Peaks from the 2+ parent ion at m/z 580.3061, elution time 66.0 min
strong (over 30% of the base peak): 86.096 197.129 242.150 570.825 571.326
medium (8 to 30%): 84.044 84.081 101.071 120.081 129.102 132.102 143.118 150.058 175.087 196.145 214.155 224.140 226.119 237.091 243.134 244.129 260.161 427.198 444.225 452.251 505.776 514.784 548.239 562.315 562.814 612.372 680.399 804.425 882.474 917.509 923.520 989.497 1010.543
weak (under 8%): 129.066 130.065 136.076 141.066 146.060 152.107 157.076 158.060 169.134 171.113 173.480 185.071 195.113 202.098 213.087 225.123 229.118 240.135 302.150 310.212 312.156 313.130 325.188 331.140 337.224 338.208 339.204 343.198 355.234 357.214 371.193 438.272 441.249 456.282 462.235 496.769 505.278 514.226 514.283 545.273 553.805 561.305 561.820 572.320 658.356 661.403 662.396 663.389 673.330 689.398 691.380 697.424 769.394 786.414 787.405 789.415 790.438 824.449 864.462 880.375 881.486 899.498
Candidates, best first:
1. GLAEKIPDVSM	firm, 99%
Chemical formula: C50H86N12O17S; Matched intensity: 28%; Cleavages seen: 7 of 10; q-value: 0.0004; Protein's organism: Homo sapiens; Order not fixed by the main ion series: G1-L2, K5-I6, P7-D8
Identified fragments:
150.058,y1
237.091,y2
548.239,y5
789.415,y7
989.497,y9
171.113,b2
242.150,b3
371.193,b4
612.372,b6
824.449,b8
923.520,b9
1010.543,b10
505.776,b10(2+)
224.140,b3-18
496.769,b10-18(2+)
143.118,a2
214.155,a3
343.198,a4
312.156,internal-PDV
84.044,imm(E-18)
84.081,imm(K-17)
86.096,imm(L/I)

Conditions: Source species: Homo sapiens. Sample details: run type: fraction series; strain: SK-N-MC expressing HLA-A*02:01; material: cells; health: Ewing sarcoma; treatment: interferon gamma; dose: 100 IU/mL; time: 24 h; extract: HLA class I peptides (bb7.2 immunoprecipitation); fraction: 10. These peptides were analyzed without prior protease digestion. How were the spectra acquired? On Orbitrap Fusion, using HCD.